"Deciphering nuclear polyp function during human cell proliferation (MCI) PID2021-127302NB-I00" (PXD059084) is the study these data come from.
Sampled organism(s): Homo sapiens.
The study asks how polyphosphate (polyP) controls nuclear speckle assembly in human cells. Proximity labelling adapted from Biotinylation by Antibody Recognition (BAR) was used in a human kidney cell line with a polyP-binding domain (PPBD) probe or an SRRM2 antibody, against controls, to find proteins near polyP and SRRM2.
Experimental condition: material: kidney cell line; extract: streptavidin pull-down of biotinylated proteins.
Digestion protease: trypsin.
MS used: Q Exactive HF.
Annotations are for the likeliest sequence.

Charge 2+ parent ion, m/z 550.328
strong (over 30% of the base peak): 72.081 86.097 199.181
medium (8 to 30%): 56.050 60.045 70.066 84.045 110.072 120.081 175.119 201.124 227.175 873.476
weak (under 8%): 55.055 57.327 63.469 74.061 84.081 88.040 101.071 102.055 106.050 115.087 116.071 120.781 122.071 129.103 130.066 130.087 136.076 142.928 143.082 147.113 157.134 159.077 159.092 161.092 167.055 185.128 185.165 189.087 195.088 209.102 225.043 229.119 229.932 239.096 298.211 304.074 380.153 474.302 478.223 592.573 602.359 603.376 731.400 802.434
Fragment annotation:
m/z 72.08: Imm-V
m/z 74.06: Imm-T
m/z 84.05: Imm-E-H2O
m/z 86.10: Imm-L/I
m/z 101.07: Imm-Q
m/z 102.06: Imm-E
m/z 115.09: internal AA-CO
m/z 143.08: internal AA
m/z 157.13: internal LA-CO
m/z 175.12: y1
m/z 185.13: internal LA
m/z 199.18: a2
m/z 201.12: internal TV
m/z 227.18: b2
m/z 298.21: b3
m/z 474.30: y4
m/z 602.36: y5
m/z 731.40: y6
m/z 802.43: y7
m/z 873.48: y8
Putative peptide: LLAAEQTVVR - near certain
Theoretical neutral mass: 1098.6397 Da | Explained intensity: 63% | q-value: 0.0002